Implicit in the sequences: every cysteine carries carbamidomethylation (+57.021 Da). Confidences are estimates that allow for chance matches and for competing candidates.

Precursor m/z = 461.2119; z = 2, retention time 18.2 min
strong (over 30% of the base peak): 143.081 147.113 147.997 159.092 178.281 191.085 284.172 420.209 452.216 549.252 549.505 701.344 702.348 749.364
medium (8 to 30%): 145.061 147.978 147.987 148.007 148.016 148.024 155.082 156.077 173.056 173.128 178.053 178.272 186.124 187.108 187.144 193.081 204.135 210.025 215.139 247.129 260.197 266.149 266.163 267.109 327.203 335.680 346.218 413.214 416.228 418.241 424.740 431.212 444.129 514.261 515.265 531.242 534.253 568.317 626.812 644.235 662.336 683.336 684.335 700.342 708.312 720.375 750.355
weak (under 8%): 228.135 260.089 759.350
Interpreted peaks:
m/z 145.061: a1
m/z 147.113: y1
m/z 173.056: b1
m/z 186.124: y2-H2O
m/z 187.108: y2-NH3
m/z 204.135: y2
m/z 260.089: b2
m/z 420.209: y4
m/z 531.242: y5-H2O
m/z 549.252: y5
m/z 662.336: y6
m/z 749.364: y7
Sequence: [Carbamyl]-ESLESEGK (90%)
Mods: carbamylation on the N-terminus | Formula: C36H60N10O18 | Error: +0.6 ppm | Intensity explained: 25% | Backbone bonds with an ion: 6 of 7 | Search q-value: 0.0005 | Protein: Arginyl-tRNA--protein transferase 1 (ATE1, O95260) | Taxon: Homo sapiens | Observed mass: 920.409 Da | Order not shown by the fragments: S5-E6

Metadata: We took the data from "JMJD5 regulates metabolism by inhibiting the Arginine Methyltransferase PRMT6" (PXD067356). Organisms in this study: Homo sapiens and Mus musculus. Recorded for this sample: genotype: JMJD5 wild type. Digestion: trypsin. Spectra were recorded on Orbitrap Fusion Lumos using HCD fragmentation.